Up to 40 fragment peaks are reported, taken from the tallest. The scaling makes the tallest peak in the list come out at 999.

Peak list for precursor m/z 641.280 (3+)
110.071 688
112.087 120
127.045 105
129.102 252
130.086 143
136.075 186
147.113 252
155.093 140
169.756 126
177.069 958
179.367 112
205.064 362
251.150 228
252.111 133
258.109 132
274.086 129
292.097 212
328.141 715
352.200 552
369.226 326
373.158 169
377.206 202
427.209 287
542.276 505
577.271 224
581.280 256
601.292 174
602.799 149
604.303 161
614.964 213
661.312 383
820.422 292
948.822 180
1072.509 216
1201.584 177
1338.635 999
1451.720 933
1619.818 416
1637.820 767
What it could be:
- TCS[+79.9663]VLHEGLHNHHTEK (confidence 0.85)
- another sequence or form (confidence 0.15)
Neutral mass: 1920.818 Da
Labelled peaks: {"y1 +K": 147.113, "y3 +TE": 377.206, "y10": 1201.584, "y10^2+": 601.292, "y11 +H": 1338.635, "y12 +L": 1451.720, "b2 +TC": 205.064, "y1-H2O": 129.102, "y1-NH3": 130.086, "y11-NH3^2+": 661.312, "y14-H3PO4": 1619.818, "b3-H3PO4": 274.086, "b4-H3PO4": 373.158, "a2": 177.069, "LH internal": 251.150, "HN internal": 252.111, "immonium H": 110.071}

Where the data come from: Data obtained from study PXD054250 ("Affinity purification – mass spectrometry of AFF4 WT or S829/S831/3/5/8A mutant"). Biological source: Homo sapiens. Experimental condition: strain: HEK293T; material: cells; treatment: insulin; dose: 100 nM; time: 30 min; extract: anti-FLAG immunoprecipitation. The digest was prepared with trypsin. The spectra were recorded on Orbitrap Fusion Lumos. The peak lists were processed by MaxQuant, which moves fragments of known charge to their 1+ m/z.